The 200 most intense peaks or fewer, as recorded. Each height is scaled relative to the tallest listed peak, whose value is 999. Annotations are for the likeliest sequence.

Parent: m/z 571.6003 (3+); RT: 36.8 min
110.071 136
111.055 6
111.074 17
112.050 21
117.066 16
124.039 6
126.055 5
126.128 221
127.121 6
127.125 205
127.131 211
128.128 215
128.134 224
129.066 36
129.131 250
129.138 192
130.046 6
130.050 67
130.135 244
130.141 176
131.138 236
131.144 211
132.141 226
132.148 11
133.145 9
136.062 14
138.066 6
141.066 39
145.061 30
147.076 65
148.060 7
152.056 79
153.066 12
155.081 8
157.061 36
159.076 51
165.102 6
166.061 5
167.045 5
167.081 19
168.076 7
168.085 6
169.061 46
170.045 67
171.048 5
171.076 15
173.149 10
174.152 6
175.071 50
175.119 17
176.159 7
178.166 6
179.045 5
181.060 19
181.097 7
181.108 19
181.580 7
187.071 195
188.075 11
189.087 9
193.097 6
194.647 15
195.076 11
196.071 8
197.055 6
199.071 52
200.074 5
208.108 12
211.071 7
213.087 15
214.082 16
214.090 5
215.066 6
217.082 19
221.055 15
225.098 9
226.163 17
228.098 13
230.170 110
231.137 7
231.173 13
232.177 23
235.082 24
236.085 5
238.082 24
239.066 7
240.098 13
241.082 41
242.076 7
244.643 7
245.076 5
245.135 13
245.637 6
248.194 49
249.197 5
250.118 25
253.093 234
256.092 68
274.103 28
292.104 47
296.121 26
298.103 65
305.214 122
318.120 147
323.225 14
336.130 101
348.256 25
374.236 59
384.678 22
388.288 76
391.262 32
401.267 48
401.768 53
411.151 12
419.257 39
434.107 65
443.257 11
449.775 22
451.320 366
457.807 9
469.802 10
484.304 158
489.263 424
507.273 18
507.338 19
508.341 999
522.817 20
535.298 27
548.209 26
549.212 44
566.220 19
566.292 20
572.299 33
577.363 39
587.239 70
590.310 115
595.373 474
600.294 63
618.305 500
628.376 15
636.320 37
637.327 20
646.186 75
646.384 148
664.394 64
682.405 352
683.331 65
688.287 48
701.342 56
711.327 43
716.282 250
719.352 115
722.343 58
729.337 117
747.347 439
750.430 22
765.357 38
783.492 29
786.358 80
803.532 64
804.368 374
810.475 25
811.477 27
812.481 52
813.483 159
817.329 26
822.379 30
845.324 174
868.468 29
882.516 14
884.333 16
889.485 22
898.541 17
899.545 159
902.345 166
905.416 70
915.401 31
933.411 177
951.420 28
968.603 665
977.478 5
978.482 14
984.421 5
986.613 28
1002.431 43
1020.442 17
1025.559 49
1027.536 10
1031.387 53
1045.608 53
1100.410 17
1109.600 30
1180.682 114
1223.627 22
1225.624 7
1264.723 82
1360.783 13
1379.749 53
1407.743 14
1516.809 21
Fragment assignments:
mz,ion
451.320,y1 +K(tmtpro)
226.163,y1++
508.341,y2 +G
595.373,y3 +S
682.405,y4 +S
868.468,y6 +GE
587.239,b2 +(tmtpro)-S(ph)D
716.282,b3 +E
845.324,b4 +E
902.345,b5 +G
1031.387,b6 +E
577.363,y3-H2O
664.394,y4-H2O
489.263,b2-H3PO4
618.305,b3-H3PO4
747.347,b4-H3PO4
804.368,b5-H3PO4
884.333,b5-H2O
933.411,b6-H3PO4
1020.442,b7-H3PO4
1100.410,b7-H2O
688.287,a3
817.329,a4
117.066,internal-SG-CO
145.061,internal-SG
147.076,internal-SS-CO
157.061,internal-SS-H2O
159.076,internal-EG-CO
169.061,internal-EG-H2O
175.071,internal-SS
187.071,internal-EG
189.087,internal-ES-CO
199.071,internal-ES-H2O
217.082,internal-ES
245.076,internal-DE
256.092,internal-GES-H2O
274.103,internal-GES
305.214,whole tag
126.128,tag reporter
127.121,tag reporter
127.125,tag reporter
127.131,tag reporter
128.128,tag reporter
128.134,tag reporter
129.131,tag reporter
129.138,tag reporter
130.135,tag reporter
130.141,tag reporter
131.138,tag reporter
131.144,tag reporter
132.141,tag reporter
132.148,tag reporter
133.145,tag reporter
188.075,internal-EG iso1
200.074,internal-ES-H2O iso1
Best candidate: (tmtpro)-S(ph)DEEGESSGK(tmtpro) 0.99
Mods: a TMTpro tag on the N-terminus, phosphorylation on S1 and a TMTpro tag on K10; Monoisotopic mass: 1711.7799 Da; Bond coverage: 8 of 9; From protein: RNA polymerase-associated protein LEO1 (Leo1, Q5XJE5); Residues: 631-640; Organism: Mus musculus; Observed mass: 1711.779 Da; Peptide ends: one end was not made by the enzyme

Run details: Source species: Mus musculus. Recorded for this sample: material: chondrocytes; extract: phosphopeptide enriched (Fe-NTA); fraction: 02. The sample was digested using trypsin. Mass spectrometer used: Orbitrap Fusion Lumos.